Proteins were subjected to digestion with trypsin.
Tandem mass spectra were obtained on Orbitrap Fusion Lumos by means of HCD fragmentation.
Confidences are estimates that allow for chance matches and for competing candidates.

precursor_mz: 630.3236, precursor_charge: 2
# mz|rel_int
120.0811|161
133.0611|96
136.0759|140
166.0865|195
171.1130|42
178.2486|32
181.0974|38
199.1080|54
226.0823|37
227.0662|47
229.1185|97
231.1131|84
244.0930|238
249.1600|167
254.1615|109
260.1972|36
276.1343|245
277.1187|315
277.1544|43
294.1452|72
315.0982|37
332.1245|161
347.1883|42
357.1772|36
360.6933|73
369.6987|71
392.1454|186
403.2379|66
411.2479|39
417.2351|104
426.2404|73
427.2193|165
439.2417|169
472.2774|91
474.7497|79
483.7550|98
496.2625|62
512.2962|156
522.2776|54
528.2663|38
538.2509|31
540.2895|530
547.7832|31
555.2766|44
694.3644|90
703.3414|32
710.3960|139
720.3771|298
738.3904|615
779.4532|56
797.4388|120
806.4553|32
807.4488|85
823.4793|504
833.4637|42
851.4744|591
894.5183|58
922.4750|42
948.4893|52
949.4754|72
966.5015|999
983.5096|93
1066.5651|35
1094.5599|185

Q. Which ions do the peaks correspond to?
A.
- immonium F, 120.0811
- y1, 166.0865
- TP-CO internal, 171.1130
- TP-H2O internal, 181.0974
- TP internal, 199.1080
- LD internal, 229.1185
- DQ internal, 244.0930
- b2, 254.1615
- y2-H2O, 276.1343
- y2-NH3, 277.1187
- y2, 294.1452
- LDQ internal, 357.1772
- b7-H2O++, 360.6933
- b7++, 369.6987
- y3-NH3, 392.1454
- a4, 411.2479
- b8-H2O++, 417.2351
- b8++, 426.2404
- PTLD internal, 427.2193
- b4, 439.2417
- b9-H2O++, 474.7497
- b9++, 483.7550
- a5, 512.2962
- b5-H2O, 522.2776
- b5, 540.2895
- b10++, 547.7832
- PTLDQ internal, 555.2766
- a7, 710.3960
- b7-H2O, 720.3771
- b7, 738.3904
- a8, 823.4793
- b8-H2O, 833.4637
- b8, 851.4744
- b9-H2O, 948.4893
- b9, 966.5015
- a10, 1066.5651
- b10, 1094.5599

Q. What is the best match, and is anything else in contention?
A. RPGQTPTLDQF [0.99]

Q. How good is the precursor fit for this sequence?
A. Calculation gives m/z 630.3226, hence an error of +1.6 ppm.